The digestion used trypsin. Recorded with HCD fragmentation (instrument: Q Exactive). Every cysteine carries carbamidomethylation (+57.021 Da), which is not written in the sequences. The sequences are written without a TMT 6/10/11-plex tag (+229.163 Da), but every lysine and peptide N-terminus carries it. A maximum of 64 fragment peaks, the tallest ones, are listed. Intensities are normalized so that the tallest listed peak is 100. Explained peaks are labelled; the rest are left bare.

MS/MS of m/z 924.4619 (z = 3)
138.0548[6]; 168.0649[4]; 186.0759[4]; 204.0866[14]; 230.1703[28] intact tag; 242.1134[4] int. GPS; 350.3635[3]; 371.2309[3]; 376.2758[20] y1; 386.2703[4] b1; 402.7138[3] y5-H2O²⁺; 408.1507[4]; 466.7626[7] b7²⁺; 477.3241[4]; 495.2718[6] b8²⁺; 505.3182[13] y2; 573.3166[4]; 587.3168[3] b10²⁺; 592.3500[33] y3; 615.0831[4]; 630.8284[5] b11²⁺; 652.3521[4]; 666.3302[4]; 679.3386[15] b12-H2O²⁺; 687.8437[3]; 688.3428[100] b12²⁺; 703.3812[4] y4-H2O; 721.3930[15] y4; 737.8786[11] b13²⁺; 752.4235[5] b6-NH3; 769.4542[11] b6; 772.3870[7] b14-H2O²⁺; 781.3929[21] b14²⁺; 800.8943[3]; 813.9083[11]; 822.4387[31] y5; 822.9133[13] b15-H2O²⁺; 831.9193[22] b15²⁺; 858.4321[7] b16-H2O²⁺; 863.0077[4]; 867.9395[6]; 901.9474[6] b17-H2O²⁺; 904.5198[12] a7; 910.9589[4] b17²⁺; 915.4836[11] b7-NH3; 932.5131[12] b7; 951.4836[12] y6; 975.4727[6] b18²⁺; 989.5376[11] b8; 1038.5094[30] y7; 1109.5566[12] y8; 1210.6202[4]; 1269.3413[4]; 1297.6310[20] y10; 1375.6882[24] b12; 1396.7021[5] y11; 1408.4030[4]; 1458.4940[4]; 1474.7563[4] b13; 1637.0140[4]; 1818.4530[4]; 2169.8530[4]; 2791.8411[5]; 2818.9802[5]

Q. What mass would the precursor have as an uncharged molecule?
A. From (m/z − 1.00728) × 3 we get 2770.364 Da.

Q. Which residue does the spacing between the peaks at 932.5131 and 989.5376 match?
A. For a gap of 57.0245, the match is glycine (G), with residue mass 57.0215.

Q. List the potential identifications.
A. RTGGPAYGPSSDVSTASETESEK [99%]

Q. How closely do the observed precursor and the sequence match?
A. Theory gives m/z 924.4627; the error is then -0.9 ppm.

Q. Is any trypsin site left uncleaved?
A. Missed sites: 1, after R1.

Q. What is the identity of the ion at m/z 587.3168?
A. What appears at m/z 587.3168 is b10²⁺, namely the first 10 residues (RTGGPAYGPS), charge 2+.

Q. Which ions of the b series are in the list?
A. b1, b6, b7, b8, b10, b11, b12, b13, b14, b15, b17 and b18.